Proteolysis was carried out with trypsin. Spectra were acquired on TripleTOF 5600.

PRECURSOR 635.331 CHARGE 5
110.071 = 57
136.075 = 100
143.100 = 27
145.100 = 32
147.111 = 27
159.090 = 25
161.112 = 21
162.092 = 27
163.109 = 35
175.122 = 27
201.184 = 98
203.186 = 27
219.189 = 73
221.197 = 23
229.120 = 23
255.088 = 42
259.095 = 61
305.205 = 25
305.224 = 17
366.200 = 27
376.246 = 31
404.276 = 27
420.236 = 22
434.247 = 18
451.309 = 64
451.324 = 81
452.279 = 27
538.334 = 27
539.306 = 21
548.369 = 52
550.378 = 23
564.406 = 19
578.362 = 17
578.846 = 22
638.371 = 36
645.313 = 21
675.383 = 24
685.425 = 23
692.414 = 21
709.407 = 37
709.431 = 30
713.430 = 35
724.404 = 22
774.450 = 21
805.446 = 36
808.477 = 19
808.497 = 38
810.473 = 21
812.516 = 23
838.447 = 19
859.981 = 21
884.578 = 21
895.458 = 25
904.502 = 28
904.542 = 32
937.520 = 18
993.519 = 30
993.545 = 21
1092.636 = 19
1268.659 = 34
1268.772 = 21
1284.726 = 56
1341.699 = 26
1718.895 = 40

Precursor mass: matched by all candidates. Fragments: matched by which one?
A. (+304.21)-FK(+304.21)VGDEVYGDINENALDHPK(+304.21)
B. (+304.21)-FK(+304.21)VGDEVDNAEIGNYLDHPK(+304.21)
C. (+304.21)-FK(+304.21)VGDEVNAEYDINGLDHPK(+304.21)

Candidate A. Tally of matched b and y ions: 12 for A, 9 for B and 10 for C.

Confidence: 99%
Annotation: [(451.324, "y_1"), (548.369, "y_2"), (685.425, "y_3"), (1341.699, "y_9"), (895.458, "y_13++"), (452.279, "b_1"), (884.578, "b_2"), (578.362, "b_5++"), (1284.726, "b_6"), (692.414, "b_7++"), (1718.895, "b_10"), (859.981, "b_10++"), (110.071, "imm H"), (136.075, "imm Y")]